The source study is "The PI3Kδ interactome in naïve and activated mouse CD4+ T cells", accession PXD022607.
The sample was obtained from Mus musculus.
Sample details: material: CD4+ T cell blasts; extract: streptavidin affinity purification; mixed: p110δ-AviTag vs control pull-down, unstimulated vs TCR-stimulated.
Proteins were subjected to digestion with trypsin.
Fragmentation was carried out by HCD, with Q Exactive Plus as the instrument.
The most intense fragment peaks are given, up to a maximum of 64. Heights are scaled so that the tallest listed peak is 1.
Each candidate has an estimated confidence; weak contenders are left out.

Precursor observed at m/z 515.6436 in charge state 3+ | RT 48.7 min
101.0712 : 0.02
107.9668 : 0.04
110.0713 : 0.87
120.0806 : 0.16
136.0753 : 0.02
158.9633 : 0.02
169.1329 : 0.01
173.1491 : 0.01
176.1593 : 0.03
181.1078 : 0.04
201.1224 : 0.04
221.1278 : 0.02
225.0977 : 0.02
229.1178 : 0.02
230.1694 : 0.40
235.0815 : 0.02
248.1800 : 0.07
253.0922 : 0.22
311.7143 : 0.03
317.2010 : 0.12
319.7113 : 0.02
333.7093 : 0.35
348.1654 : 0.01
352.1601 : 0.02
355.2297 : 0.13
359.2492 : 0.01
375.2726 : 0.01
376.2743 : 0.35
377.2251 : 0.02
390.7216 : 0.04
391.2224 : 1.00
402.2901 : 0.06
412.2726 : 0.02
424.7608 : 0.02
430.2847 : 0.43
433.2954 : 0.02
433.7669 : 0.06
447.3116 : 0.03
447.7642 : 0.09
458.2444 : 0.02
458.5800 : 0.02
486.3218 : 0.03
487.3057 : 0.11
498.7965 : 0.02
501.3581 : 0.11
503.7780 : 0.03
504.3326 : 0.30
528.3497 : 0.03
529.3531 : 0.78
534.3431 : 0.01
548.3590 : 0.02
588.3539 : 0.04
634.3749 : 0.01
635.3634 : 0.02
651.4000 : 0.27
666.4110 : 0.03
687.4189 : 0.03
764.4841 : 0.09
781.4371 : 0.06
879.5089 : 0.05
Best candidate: [+229.1629]-SLVHDLFQK[+229.1629] (99%)
Modified residues: a TMT 6/10/11-plex tag on the N-terminus and a TMT 6/10/11-plex tag on K9
Elemental formula: C66[13C]8H119N15[15N]2O18
Source protein: Structural maintenance of chromosomes protein 4 (Smc4, Q8CG47)
Species: Mus musculus
Precursor neutral mass: 1543.909 Da
Fragment matches:
m/z 376.2743: y1 +K[+229.1629]
m/z 504.3326: y2 +Q
m/z 651.4000: y3 +F
m/z 764.4841: y4 +L
m/z 879.5089: y5 +D
m/z 317.2010: b1 +[+229.1629]-S
m/z 430.2847: b2 +L
m/z 529.3531: b3 +V
m/z 666.4110: b4 +H
m/z 333.7093: b4^2+
m/z 781.4371: b5 +D
m/z 391.2224: b5^2+
m/z 447.7642: b6^2+ +L
m/z 359.2492: y1-NH3
m/z 486.3218: y2-H2O
m/z 487.3057: y2-NH3
m/z 634.3749: y3-NH3
m/z 412.2726: b2-H2O
m/z 402.2901: a2
m/z 501.3581: a3
m/z 201.1224: internal DL-CO
m/z 225.0977: internal HD-CO
m/z 229.1178: internal DL
m/z 253.0922: internal HD
m/z 352.1601: internal VHD
m/z 101.0712: immonium Q
m/z 110.0713: immonium H
m/z 120.0806: immonium F
m/z 230.1694: whole tag